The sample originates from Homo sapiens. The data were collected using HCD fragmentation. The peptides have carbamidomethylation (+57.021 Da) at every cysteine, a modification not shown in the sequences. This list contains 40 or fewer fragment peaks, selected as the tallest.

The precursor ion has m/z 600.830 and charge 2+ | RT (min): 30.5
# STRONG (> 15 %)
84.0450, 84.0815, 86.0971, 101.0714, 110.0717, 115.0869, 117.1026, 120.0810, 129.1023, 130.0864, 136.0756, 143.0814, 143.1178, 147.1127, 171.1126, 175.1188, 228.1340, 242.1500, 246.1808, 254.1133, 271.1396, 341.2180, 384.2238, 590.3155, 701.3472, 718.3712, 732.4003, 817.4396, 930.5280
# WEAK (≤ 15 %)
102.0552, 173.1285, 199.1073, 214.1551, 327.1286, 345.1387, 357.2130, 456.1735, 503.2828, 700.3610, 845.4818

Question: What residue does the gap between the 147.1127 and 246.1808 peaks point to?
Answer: That is a gap of 99.0681, so it matches valine (V) (residue mass 99.0684).

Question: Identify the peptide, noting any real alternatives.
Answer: {"[Carbamyl]-VQLVQSGAEVK": "99%"}

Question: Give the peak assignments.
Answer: {"imm. E-H2O": 84.0450, "imm. K-NH3": 84.0815, "imm. L/I": 86.0971, "imm. Q": 101.0714, "imm. E": 102.0552, "a1": 115.0869, "y1-H2O": 129.1023, "y1-NH3": 130.0864, "b1": 143.0814, "y1": 147.1127, "int(QL-CO)": 214.1551, "int(VQ)": 228.1340, "int(QL)": 242.1500, "y2": 246.1808, "b2-NH3": 254.1133, "b2": 271.1396, "int(QLV)": 341.2180, "int(SGAE)": 345.1387, "y3-H2O": 357.2130, "b3": 384.2238, "y5": 503.2828, "y6": 590.3155, "y7-H2O": 700.3610, "y7-NH3": 701.3472, "y7": 718.3712, "y8": 817.4396, "y9": 930.5280}

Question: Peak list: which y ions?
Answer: y1, y2, y5, y6, y7, y8 and y9.

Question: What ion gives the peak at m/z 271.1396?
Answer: The ion observed at m/z 271.1396 is b2. It represents the first 2 residues (VQ), charge 1+.

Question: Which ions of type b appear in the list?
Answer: b1, b2 and b3.

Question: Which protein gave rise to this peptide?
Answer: Immunoglobulin heavy variable 5-10-1 (IGHV5-10-1, A0A0J9YXX1), residues 21 to 31; it is shared, with other genes numbering 10.